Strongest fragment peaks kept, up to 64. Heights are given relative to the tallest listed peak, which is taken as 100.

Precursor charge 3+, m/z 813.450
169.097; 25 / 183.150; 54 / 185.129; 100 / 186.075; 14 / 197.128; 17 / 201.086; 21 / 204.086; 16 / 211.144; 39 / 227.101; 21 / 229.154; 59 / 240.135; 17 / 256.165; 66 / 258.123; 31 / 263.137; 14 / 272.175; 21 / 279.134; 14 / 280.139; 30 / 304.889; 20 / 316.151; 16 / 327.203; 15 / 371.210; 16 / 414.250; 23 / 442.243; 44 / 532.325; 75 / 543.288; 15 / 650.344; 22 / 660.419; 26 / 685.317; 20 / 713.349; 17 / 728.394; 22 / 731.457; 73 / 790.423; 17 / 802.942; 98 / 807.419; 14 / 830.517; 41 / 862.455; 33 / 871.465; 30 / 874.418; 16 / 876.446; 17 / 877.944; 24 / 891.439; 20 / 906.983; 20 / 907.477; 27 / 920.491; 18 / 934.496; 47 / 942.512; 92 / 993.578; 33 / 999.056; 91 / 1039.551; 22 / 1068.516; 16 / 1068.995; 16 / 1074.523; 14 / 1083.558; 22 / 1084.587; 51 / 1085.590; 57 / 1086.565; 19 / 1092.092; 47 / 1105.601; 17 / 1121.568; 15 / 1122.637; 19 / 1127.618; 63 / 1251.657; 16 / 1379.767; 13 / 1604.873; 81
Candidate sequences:
1) ALAWIAAHPQKEEYVAKPLRF (confidence 99%)
Modifications: none
Matched intensity: 66%
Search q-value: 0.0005
Protein: Pupal cuticle protein Edg-78E (HERILL_LOCUS13156, A0A7R8V1D0)
Species: Hermetia illucens
Interpreted peaks:
internal-PL-CO 183.150
b2 185.129
internal-PL 211.144
b3 256.165
internal-AW 258.123
internal-YV 263.137
internal-AAH 280.139
internal-LAW 371.210
a4 414.250
b4 442.243
y4 532.325
b12-NH3^2 650.344
y5 660.419
y18^3 728.394
y6 731.457
y13^2 802.942
y7 830.517
y14-H2O^2 862.455
y14^2 871.465
y15^2 906.983
y15^2 isotope 907.477
y16^2 942.512
y8 993.578
y17^2 999.056
y18-NH3^2 1083.558
y18^2 1092.092
y9-NH3 1105.601
y9 1122.637
y19^2 1127.618
y10 1251.657
y11 1379.767
y13 1604.873

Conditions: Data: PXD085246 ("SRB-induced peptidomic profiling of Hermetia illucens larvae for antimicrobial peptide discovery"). This sample is of Hermetia illucens origin. Whole larvae collected 24 h after injection were ground in liquid nitrogen and lysed in 8 M urea with protease inhibitor, sonicated and centrifuged; peptides were collected by ultrafiltration and analysed by EASY-nLC 1200 nanoLC-MS/MS on a Q Exactive HF-X. Sample details: material: whole larvae; time: fifth-instar larvae, 24 h after challenge; treatment: untreated control; extract: 8 M urea lysate, ultrafiltration filtrate (peptides). No protease step here; the peptides were measured undigested. Instrument: Q Exactive HF-X; fragmentation: HCD.